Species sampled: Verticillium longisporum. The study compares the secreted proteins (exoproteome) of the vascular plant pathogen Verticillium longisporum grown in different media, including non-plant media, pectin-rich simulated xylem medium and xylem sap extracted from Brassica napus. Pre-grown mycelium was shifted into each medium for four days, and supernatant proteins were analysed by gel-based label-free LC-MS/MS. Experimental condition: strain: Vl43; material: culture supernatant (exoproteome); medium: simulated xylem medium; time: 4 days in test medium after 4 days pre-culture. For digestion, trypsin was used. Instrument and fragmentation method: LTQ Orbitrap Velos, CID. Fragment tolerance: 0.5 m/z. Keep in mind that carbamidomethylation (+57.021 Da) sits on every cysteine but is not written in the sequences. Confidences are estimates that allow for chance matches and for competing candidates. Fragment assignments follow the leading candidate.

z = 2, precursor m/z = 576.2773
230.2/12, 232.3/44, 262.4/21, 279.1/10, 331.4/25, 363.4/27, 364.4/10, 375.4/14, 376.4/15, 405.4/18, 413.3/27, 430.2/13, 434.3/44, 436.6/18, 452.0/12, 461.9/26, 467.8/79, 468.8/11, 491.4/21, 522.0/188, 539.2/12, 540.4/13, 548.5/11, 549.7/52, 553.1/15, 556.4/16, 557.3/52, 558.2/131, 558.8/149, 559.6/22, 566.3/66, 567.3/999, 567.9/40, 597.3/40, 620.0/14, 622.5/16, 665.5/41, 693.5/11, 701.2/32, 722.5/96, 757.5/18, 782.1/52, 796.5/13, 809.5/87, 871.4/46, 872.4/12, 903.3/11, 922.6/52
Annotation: 567.3 parent-H2O^2+, 722.5 y7, 809.5 y8, 922.6 y9, 232.3 y2, 665.5 y6, 413.3 b4-NH3, 461.9 y9^2+, 331.4 y3, 491.4 y4
Best match: QTLSGSSCVGR
How sure: firm
Theoretical neutral mass: 1150.5401 Da
Explained intensity: 51%
Bonds covered: 7 of 10
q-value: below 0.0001
Precursor neutral mass: 1150.540 Da
Order not shown by the fragments: Q1-T2, G10-R11